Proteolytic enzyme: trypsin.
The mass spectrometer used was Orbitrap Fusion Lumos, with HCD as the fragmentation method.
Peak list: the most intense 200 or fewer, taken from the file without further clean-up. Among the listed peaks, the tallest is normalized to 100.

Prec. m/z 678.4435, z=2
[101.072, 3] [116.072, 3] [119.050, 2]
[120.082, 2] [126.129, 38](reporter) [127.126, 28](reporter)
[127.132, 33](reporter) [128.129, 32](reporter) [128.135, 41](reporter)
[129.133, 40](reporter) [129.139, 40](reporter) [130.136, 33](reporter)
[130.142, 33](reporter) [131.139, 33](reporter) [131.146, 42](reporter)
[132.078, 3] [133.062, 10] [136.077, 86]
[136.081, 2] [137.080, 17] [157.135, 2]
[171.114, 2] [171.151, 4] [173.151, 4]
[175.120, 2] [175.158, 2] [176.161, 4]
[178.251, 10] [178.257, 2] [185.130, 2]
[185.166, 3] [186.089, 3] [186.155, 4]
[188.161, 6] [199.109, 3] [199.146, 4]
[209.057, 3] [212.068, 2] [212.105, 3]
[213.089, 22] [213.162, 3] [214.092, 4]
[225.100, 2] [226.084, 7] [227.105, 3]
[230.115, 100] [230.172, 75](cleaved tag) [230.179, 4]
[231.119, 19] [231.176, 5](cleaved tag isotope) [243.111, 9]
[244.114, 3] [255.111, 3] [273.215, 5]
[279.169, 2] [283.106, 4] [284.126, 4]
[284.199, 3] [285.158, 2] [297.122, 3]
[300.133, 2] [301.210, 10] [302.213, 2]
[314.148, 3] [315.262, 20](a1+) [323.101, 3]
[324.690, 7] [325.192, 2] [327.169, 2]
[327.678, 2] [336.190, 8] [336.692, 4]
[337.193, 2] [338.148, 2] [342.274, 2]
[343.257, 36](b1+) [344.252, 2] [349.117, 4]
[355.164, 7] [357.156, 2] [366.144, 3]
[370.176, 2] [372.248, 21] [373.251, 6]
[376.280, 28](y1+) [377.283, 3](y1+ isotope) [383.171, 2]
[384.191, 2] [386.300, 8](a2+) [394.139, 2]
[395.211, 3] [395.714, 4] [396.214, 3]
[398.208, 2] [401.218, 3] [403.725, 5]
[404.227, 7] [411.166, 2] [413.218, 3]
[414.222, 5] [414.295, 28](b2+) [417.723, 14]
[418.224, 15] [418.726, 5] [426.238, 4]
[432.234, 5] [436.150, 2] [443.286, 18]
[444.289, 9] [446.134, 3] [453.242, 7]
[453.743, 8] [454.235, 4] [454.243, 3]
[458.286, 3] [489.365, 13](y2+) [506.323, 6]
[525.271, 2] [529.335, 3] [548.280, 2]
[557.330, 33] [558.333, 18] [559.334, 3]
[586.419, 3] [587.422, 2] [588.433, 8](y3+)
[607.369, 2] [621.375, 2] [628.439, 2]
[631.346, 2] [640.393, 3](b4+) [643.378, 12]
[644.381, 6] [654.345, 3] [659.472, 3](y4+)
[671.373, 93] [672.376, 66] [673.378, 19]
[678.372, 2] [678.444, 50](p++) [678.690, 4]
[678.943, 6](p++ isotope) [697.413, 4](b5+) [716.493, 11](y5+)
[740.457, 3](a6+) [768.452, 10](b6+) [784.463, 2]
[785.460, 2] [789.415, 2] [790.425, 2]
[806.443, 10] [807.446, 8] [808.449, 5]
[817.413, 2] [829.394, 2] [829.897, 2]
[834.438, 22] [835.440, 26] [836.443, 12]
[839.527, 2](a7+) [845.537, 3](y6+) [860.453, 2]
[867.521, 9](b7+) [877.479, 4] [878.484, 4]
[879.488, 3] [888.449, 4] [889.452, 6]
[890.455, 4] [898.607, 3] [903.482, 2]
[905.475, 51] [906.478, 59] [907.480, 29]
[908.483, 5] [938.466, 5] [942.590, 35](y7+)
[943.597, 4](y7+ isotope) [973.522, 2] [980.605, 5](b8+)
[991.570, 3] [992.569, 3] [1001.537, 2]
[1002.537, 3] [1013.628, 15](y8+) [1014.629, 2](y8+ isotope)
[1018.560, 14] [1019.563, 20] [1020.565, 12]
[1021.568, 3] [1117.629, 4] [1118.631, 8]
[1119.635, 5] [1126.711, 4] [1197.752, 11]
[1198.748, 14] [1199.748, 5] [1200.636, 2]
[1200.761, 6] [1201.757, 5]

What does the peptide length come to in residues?
Its length is 9 residues.

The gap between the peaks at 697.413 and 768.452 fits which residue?
The spacing comes out at 71.039. That corresponds to alanine (A), residue mass 71.037.

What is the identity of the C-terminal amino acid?
K, lysine.

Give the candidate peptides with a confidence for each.
[+229.1629]-LAPEGAVIK[+229.1629] 99%

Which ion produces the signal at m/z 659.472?
The identity of the m/z 659.472 peak is y4+: the last 4 residues (AVIK), charge 1+.

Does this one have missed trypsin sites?
None were missed.

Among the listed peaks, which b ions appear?
b1, b2, b4, b5, b6, b7 and b8.

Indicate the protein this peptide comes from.
Dihydroxy-acid dehydratase (ilvD, B8FU95), residues 380 to 388.